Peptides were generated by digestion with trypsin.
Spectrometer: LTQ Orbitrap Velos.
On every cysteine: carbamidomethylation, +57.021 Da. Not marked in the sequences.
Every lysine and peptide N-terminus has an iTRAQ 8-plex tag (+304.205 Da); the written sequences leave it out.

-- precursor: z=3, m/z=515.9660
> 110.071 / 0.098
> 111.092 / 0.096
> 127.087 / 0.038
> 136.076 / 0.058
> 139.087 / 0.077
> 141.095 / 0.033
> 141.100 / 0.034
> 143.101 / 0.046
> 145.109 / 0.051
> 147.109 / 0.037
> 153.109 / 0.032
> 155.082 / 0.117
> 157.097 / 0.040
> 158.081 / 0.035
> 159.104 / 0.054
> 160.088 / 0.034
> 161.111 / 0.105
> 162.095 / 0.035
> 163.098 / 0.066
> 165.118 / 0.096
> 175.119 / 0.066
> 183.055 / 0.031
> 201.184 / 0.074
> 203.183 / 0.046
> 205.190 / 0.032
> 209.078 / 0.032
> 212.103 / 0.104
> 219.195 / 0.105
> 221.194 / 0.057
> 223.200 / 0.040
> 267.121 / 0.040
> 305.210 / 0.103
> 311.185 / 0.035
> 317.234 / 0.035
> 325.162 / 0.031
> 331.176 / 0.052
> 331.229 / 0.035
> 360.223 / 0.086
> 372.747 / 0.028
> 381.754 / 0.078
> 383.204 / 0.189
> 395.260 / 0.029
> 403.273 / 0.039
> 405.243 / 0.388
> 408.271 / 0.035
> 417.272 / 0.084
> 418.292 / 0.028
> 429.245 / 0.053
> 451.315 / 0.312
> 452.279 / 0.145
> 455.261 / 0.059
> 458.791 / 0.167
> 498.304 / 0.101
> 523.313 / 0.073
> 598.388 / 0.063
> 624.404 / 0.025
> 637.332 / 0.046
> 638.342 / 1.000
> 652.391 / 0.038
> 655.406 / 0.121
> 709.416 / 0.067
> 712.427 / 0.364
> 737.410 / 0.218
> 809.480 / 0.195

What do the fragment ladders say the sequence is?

Precursor at m/z 515.9660 and 3+, hence neutral mass 1544.876 Da.

y fragments, read from the C-terminus, starting with one water and one proton (19.018):
y1 451.315: +432.297 = K(+304.21)
y2 598.388: +147.073 = F
y3 655.406: +57.018 = G
y4 712.427: +57.021 = G
y5 809.480: +97.053 = P
Subtracting the last y ion from MH+: 736.40 = a stretch of undetermined residues

Here is the b series, read from the N-terminus and starting from a proton (1.007):
b1 452.279: +451.272 = F with the terminal +304.21
b2 523.313: +71.034 = A
b3 638.342: +115.029 = D
b4 737.410: +99.068 = V

This spectrum was matched to FADVPGGFK, which has a computed mass of 1544.881 Da.

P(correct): 99%
Peak annotations:
b3: 638.342
y5(2+): 405.243
y4: 712.427
y1: 451.315
b4: 737.410
y5: 809.480
b1: 452.279
y3: 655.406
int PG: 155.082
int PGG: 212.103
cleaved tag: 305.210
b2: 523.313
a4: 709.416
y2: 598.388
int PG-CO: 127.087